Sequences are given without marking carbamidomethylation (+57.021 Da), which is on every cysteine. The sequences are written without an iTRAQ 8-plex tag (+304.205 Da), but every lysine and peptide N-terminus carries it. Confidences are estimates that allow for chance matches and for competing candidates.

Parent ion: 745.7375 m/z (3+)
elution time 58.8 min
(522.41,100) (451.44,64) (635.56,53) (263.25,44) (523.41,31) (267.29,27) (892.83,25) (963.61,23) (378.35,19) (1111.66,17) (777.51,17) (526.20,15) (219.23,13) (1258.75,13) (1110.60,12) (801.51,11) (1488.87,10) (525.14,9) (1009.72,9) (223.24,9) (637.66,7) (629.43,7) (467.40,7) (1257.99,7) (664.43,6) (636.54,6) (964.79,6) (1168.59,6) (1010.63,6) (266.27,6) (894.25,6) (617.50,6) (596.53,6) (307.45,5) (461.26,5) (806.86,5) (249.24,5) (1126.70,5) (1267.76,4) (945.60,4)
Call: ETELDAFFDDLLAK (0.99)
Mods: only the fixed ones
Chemical formula: C88[13C]14H159N21[15N]2O32
Precursor mass error: -1.1 ppm
Bonds covered: 8 of 13
Precursor neutral mass: 2234.191 Da
Residues whose order the peaks leave open: E1-E3, D5-A6, D9-L11
Assigned peaks:
(522.41,100)[y2] (451.44,64)[y1] (635.56,53)[y3] (263.25,44)[?] (523.41,31)[y2 isotope] (267.29,27)[?] (892.83,25)[y13-H2O^2+ or b13^2+] (963.61,23)[b6] (378.35,19)[?] (1111.66,17)[?] (777.51,17)[b4] (526.20,15)[?] (219.23,13)[?] (1258.75,13)[?] (1110.60,12)[b7] (801.51,11)[?] (1488.87,10)[?] (525.14,9)[?] (1009.72,9)[?] (223.24,9)[?] (637.66,7)[?] (629.43,7)[b8^2+] (467.40,7)[?] (1257.99,7)[?] (664.43,6)[b3] (636.54,6)[?] (964.79,6)[b6 isotope] (1168.59,6)[?] (1010.63,6)[?] (266.27,6)[?] (894.25,6)[?] (617.50,6)[y3-H2O] (596.53,6)[?] (307.45,5)[?] (461.26,5)[?] (806.86,5)[?] (249.24,5)[?] (1126.70,5)[?] (1267.76,4)[?] (945.60,4)[b6-H2O]

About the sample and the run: Sample source (organism): Rattus rattus. Experimental condition: material: INS-1E insulinoma cells; strain: INS-1E. enzyme=trypsin. Acquisition: CID on LTQ Orbitrap Velos. Fragment tolerance: 0.5 m/z.